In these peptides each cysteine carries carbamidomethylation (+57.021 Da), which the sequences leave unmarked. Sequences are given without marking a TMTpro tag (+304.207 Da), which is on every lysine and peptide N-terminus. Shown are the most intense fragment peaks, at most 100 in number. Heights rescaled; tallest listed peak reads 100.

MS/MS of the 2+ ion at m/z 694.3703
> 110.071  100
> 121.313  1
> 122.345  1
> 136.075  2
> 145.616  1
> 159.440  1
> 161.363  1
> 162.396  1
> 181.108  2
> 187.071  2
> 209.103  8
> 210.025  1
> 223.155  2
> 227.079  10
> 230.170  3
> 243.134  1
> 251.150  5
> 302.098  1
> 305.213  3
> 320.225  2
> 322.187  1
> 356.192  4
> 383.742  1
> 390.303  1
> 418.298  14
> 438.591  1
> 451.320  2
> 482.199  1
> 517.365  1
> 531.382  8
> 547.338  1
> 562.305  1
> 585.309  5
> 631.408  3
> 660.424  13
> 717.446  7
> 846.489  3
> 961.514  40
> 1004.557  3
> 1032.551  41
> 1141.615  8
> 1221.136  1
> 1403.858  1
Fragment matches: 356.192 [y3]; 418.298 [b1]; 531.382 [b2]; 660.424 [b3]; 717.446 [b4]; 846.489 [b5]; 961.514 [b6]; 1032.551 [b7]; 585.309 [b8 2+]; 390.303 [a1]; 1004.557 [a7]; 181.108 [int(AH-CO)]; 187.071 [int(EG)]; 209.103 [int(AH)]; 223.155 [int(HL-CO)]; 243.134 [int(LE)]; 251.150 [int(HL)]; 302.098 [int(GED)]; 322.187 [int(AHL)]; 110.071 [H immonium]; 305.213 [whole tag]
Potential peptides:
1. LLEGEDAHLS - 99%
Modifications: only the fixed ones | Theoretical neutral mass: 1386.7315 Da | Termini: one end was not made by the enzyme | Order taken from the database: L9-S10

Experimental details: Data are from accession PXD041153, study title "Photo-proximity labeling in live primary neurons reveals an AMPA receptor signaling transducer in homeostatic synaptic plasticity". The sample derives from Rattus norvegicus. Cleavage enzyme: trypsin. For these measurements the instrument was Orbitrap Exploris 480. These are deconvoluted peaks, so an ion of higher charge, the precursor included, can appear at its 1+ m/z.